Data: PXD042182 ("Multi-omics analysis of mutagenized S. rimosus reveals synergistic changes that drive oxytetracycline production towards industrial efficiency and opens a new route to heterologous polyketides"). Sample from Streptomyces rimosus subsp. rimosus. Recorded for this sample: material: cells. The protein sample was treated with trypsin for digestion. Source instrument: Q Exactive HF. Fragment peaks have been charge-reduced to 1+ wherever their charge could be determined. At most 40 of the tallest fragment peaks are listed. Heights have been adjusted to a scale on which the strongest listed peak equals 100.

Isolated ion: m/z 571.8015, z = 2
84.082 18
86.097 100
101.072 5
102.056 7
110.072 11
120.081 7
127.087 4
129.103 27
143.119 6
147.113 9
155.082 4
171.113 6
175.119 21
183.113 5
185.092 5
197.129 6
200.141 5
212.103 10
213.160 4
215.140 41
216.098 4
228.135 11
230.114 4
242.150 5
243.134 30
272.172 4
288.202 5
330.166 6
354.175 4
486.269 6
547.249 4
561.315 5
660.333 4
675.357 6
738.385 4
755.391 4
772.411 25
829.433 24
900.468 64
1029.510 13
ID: IEAGPNSIWR 99%
Formula: C51H79N15O15 | Calculated monoisotopic mass: 1141.5880 Da | Bonds covered: 7 of 9 | Neutral mass: 1141.588 Da
Peak identities:
175.119 y_1
561.315 y_4
675.357 y_5
772.411 y_6
829.433 y_7
900.468 y_8
1029.510 y_9
243.134 b_2
755.391 y_6-NH3
215.140 a_2
127.087 int(GP-CO)
155.082 int(GP)
212.103 int(PN)
86.097 L/I immonium
102.056 E immonium